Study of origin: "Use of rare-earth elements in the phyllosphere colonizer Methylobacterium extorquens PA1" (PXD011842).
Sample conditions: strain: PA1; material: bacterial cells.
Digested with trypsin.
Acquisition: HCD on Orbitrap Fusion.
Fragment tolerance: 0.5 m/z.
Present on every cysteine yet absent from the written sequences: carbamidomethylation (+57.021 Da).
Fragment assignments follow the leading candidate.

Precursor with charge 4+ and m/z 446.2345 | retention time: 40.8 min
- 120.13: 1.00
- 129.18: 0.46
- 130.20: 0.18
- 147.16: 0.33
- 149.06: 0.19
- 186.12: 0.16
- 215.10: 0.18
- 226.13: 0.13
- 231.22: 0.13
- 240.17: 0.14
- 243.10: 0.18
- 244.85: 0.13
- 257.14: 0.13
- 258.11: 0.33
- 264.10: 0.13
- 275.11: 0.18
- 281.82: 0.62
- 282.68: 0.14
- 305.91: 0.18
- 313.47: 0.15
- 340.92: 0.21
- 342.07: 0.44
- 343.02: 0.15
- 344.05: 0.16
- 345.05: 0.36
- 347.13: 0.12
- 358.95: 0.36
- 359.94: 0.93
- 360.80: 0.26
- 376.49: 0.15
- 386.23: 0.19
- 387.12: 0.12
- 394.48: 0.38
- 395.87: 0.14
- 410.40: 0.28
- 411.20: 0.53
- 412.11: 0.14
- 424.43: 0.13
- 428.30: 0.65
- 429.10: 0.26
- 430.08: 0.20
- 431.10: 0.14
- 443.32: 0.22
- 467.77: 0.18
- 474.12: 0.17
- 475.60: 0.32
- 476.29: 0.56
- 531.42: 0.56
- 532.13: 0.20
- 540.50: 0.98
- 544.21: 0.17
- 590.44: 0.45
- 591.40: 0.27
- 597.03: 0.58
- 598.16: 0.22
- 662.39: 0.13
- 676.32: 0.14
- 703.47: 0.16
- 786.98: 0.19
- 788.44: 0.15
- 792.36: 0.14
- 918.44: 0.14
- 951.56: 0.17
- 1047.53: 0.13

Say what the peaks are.
y1 +K = 147.16, y2 +Q = 275.11, y5^2+ +RQE = 345.05, y7^2+ +FD = 475.60, y8^2+ +E = 540.50, y9^2+ +L = 597.03, b2 +GK = 186.12, b4 +VT = 386.23, b5 +G = 443.32, b6 +F = 590.44, b7 +L = 703.47, y1-H2O = 129.18, a3 or y2-H2O = 257.14, imm F = 120.13

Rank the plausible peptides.
#1 GKVTGFLEFDRQEQK (confidence 0.99)